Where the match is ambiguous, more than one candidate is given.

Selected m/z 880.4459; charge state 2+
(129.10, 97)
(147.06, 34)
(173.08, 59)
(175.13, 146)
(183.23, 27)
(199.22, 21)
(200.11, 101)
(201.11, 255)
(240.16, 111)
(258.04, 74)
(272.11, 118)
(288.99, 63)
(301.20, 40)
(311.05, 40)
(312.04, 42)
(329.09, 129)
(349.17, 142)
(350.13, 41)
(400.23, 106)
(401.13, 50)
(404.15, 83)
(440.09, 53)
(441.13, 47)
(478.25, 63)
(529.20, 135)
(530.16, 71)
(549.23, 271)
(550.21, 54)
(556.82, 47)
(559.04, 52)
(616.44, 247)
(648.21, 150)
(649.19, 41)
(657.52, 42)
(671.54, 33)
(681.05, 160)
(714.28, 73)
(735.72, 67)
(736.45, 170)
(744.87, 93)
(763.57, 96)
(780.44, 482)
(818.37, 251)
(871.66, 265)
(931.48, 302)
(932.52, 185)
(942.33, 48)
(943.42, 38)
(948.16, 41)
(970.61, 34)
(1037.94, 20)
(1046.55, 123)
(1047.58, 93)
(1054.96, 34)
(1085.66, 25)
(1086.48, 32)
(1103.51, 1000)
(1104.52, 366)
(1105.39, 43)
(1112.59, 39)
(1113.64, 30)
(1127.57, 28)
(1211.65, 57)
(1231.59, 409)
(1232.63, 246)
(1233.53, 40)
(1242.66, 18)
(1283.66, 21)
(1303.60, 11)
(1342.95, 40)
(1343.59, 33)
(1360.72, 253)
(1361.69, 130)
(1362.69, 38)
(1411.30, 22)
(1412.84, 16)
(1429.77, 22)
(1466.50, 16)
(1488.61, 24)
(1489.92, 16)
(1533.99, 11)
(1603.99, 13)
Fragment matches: 175.13 -> y1 +R, 349.17 -> y3 +SS, 478.25 -> y4 +E, 549.23 -> y5 +A, 648.21 -> y6 +V, 818.37 -> y8 +GL, 931.48 -> y9 +L, 1046.55 -> y10 +D, 1103.51 -> y11 +G, 1231.59 -> y12 +K, 616.44 -> y12++, 1360.72 -> y13 +E, 681.05 -> y13++, 1488.61 -> y14 +Q, 744.87 -> y14++, 780.44 -> y15++ +A, 201.11 -> b2 +AE, 272.11 -> b3 +A, 400.23 -> b4 +Q, 529.20 -> b5 +E, 714.28 -> b7 +KG, 942.33 -> b9 +DL, 1112.59 -> b11 +GL, 1211.65 -> b12 +V, 1085.66 -> y11-H2O, 1086.48 -> y11-NH3, 1343.59 -> y13-NH3, 173.08 -> a2, 871.66 -> precursor-H2O++, 350.13 -> y3 M+1, 550.21 -> y5 M+1, 649.19 -> y6 M+1, 932.52 -> y9 M+1, 1047.58 -> y10 M+1, 1104.52 -> y11 M+1, 1113.64 -> b11 M+1, 1232.63 -> y12 M+1, 1361.69 -> y13 M+1
Best hit: AEAQEKGDLGLVAESSR - very strong, 99%
Modifications: none; Elemental formula: C72H122N22O29; Error: +1.4 ppm; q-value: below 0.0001; Precursor neutral mass: 1758.877 Da; Residues whose order the peaks leave open: A1-E2, G10-L11

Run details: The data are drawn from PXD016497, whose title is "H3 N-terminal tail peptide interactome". Source organism: Xenopus laevis. Sample conditions: material: egg extract; extract: biotinylated H3.3 N-terminal tail peptide pull-down, streptavidin beads. The protease here was trypsin. For these measurements the instrument was Orbitrap Fusion and fragmentation was done by HCD. MS2 resolution: low (0.5 m/z tolerance).